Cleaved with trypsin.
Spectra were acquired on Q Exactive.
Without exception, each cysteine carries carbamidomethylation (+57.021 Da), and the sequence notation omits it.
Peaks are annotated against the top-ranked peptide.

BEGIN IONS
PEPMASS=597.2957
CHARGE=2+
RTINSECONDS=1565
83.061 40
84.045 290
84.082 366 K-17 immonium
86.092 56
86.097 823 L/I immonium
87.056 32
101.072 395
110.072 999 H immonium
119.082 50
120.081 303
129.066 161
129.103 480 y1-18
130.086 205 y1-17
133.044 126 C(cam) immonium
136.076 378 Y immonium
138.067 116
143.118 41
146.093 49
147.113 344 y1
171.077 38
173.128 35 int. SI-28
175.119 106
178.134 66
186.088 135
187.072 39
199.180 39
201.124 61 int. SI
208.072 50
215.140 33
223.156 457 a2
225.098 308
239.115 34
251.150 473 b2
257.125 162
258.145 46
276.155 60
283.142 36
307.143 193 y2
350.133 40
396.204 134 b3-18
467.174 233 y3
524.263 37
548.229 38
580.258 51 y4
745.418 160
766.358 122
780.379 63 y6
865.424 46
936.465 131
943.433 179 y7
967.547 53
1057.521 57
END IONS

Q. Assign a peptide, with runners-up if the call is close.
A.
1. HLYSILCCK: high, 99%